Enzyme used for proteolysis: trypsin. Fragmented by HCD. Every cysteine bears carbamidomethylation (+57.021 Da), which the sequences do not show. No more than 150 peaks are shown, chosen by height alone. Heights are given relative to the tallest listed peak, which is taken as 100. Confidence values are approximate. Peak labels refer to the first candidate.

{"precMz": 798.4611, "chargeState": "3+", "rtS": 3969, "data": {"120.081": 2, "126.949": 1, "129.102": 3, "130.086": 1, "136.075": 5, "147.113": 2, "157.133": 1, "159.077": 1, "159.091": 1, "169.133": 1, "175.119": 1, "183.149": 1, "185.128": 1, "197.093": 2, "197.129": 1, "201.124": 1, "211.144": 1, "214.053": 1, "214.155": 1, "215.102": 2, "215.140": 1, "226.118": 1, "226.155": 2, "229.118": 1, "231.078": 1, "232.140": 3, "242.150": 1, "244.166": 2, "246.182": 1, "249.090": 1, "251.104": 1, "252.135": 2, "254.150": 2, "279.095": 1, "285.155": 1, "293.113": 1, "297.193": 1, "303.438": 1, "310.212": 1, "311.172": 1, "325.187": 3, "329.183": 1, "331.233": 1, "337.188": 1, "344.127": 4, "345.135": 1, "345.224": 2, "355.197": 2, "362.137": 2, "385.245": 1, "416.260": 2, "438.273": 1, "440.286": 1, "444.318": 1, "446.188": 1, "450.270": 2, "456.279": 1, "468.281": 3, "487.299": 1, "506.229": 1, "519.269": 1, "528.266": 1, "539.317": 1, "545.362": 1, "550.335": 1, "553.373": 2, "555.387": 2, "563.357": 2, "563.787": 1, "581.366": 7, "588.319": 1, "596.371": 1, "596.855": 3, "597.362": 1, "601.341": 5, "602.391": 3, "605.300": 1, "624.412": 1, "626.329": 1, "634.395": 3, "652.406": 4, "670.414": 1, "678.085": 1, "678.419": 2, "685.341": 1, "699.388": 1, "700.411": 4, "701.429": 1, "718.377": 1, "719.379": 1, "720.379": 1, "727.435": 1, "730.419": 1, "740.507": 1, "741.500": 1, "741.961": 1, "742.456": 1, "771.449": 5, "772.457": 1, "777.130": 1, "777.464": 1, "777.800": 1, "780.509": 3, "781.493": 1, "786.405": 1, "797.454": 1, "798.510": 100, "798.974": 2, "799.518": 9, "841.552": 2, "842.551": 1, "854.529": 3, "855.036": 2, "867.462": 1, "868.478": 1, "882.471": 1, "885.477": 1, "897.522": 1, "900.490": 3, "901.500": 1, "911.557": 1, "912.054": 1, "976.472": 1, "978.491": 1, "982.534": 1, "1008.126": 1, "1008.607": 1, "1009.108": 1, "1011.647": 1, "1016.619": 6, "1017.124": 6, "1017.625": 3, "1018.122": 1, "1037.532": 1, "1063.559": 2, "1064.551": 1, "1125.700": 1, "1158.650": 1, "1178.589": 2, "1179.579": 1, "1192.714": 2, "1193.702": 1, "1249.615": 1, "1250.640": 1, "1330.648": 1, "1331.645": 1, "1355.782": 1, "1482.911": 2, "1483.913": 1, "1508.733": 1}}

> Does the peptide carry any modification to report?
Affirmative: acetylation on the N-terminus and oxidation on M3.

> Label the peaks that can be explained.
y1 +K 147.113, y2 +V 246.182, y5 +PVI 555.387, y7 +GK 740.507, y8 +T 841.552, y10 +GL 1011.647, y11 +N 1125.700, y11++ 563.357, y14 +PFL 1482.911, y14++ 741.961, y16++ +PK 854.529, y17++ +N 911.557, y19++ +PL 1016.619, y19+++ 678.085, b2 +(ac)-AT 215.102, b3 +M(ox) 362.137, y1-H2O 129.102, y1-NH3 130.086, y19-NH3++ 1008.126, b2-H2O 197.093, b3-H2O 344.127, b7-CH4SO 719.379, b11-H2O 1250.640, b11-NH3++ 626.329, prec-CH4SO+++ 777.130, int LNG 285.155, int PVI 310.212, int PLN 325.187, int PLNPK 550.335, imm. F 120.081, y19+++ isotope 678.419, b7-CH4SO isotope 720.379, y14++ isotope 742.456, prec-CH4SO+++ isotope 777.464, prec-CH4SO+++ 2nd isotope 777.800, y8 isotope 842.551, y16++ isotope 855.036, y17++ isotope 912.054, y19++ isotope 1017.124, y19++ 2nd isotope 1017.625, y19++ 3rd isotope 1018.122, y14 isotope 1483.913

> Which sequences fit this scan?
(ac)-ATM(ox)PLNPKPFLNGLTGKPVIVK
Probability: 99%
Could also be: none found
Apparently also in the isolation window: AIGSIDATGVTSAADYEAVNAAIGR, charge 3, m/z 798.40; its peaks: y1 175.119, b2 185.128, y2 232.140, b3 242.150, b4 329.183, y3 345.224, y4 416.260, y5 487.299, y6 601.341, y7 700.411, y8 771.449, b9 786.405, y9 900.490, y10 1063.559, y11 1178.589, y12 1249.615, b15 1330.648, y15 1508.733